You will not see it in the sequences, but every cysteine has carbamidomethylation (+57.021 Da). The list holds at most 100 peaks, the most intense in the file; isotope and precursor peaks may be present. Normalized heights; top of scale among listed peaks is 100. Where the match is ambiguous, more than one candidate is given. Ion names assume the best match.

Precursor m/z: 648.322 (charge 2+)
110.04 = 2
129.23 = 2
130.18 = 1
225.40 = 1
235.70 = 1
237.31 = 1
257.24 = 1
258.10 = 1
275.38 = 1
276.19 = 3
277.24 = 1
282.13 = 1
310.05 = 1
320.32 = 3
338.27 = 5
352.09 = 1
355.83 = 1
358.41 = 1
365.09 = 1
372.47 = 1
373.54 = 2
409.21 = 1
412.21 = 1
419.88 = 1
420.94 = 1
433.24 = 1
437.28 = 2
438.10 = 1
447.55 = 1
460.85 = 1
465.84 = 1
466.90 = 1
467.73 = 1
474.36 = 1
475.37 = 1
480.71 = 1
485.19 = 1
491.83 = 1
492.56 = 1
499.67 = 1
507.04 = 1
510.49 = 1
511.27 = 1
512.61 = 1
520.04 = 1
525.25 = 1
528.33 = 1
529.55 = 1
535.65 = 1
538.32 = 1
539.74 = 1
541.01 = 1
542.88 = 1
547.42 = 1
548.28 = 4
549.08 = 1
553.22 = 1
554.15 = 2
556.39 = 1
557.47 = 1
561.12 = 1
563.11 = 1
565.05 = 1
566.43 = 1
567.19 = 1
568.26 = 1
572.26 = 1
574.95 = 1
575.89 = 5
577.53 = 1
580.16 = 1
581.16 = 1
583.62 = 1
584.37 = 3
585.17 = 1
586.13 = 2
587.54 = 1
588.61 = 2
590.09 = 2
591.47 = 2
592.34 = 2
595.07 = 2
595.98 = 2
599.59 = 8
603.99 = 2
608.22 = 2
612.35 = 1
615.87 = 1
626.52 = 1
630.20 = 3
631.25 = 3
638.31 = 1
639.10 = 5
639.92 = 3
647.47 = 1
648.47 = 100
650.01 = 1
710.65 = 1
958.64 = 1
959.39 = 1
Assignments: y3 +HQK (412.21), y5 +SS (586.13), y10(2+) (548.28), b3 +LSH (338.27), b4 +V (437.28), b5 +T (538.32), y2-17 (258.10), a3 (310.05), a4 (409.21), precursor-18(2+) (639.10), imm H (110.04)
Suggested sequence: LSHVTGDSSHQK
Match confidence: 99%
Calculated mass: 1294.6266 Da
Explained intensity: 11%
Backbone bonds with an ion: 6 of 11
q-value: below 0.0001
From protein: Centrosomal protein of 135 kDa (Cep135, Q6P5D4)
Taxon: Mus musculus
Precursor neutral mass: 1294.629 Da
Stretches of unproven order: L1-S2, G6-D7, H10-K12

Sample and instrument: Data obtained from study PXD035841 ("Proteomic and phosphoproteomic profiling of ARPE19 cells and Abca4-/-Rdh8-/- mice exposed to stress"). The study's record names Homo sapiens and Mus musculus. Sample details: genotype: Abca4-/-Rdh8-/- double knockout; material: retina. Enzyme: trypsin. Mass spectrometer Orbitrap Fusion Lumos, fragmentation HCD. Low-resolution MS/MS; allow 0.5 m/z on fragment masses.